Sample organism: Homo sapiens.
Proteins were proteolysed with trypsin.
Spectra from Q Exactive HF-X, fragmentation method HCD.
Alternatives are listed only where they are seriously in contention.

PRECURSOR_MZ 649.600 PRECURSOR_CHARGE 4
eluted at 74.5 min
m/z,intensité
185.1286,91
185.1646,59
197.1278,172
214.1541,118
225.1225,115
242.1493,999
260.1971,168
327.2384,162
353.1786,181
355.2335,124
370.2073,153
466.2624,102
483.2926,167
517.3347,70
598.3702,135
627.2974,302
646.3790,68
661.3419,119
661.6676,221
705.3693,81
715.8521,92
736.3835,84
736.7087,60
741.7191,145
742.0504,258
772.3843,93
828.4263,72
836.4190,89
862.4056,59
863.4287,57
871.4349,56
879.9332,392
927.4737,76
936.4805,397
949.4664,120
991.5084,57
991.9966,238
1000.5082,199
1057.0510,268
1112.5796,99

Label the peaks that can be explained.
y2 +LK (260.1971), y4 +KE (517.3347), y5 +E (646.3790), y12^2 (715.8521), y13^2 +L (772.3843), y14^2 +Q (836.4190), y15^2 +S (879.9332), y16^2 +L (936.4805), y17^2 +Q (1000.5082), y18^2 +L (1057.0510), b3 +IGA (242.1493), b4 +L (355.2335), b5 +Q (483.2926), b20^3 (736.3835), y16-H2O^2 (927.4737), y17-H2O^2 (991.5084), y17-NH3^2 (991.9966), b5-NH3 (466.2624), a3 (214.1541), a4 (327.2384), internal-AL (185.1286), internal-QLQ (370.2073)

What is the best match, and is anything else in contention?
IGALQLQLSQLHEQCSSLEKELK - 99%